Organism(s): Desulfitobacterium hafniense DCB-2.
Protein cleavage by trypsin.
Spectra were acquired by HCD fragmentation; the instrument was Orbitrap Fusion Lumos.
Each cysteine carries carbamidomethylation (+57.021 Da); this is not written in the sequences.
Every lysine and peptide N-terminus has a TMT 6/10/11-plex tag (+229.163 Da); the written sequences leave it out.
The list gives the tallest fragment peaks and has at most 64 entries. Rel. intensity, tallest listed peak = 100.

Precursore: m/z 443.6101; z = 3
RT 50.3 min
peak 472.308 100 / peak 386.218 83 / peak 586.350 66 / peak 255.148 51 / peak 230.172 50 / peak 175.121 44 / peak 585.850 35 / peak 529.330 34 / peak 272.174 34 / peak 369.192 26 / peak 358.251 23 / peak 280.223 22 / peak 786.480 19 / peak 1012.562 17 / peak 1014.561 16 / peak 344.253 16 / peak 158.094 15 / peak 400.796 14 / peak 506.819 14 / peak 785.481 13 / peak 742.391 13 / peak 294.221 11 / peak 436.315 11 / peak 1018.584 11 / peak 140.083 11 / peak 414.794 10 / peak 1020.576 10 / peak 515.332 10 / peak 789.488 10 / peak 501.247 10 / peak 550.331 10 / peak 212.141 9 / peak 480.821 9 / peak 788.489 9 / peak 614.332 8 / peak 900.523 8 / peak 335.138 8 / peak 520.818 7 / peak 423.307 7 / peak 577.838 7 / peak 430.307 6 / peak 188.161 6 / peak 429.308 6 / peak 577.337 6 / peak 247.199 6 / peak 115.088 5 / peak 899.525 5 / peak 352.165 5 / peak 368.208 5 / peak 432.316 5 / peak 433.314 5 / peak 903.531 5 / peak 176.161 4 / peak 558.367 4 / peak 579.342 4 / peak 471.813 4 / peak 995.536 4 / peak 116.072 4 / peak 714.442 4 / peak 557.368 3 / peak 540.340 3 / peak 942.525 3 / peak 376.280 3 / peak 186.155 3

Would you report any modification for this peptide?
None.

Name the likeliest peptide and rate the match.
KQLDNPR - 99%

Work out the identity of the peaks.
472.308 -> b4²⁺ | 386.218 -> y3 | 255.148 -> y2-NH3 | 230.172 -> tag ion | 175.121 -> y1 | 529.330 -> b5²⁺ | 272.174 -> y2 | 369.192 -> y3-NH3 | 358.251 -> b2²⁺ | 158.094 -> y1-NH3 | 742.391 -> y6 | 294.221 -> b1²⁺ | 414.794 -> b3²⁺ | 501.247 -> y4 | 614.332 -> y5 | 520.818 -> b5-NH3²⁺ | 368.208 -> y3-H2O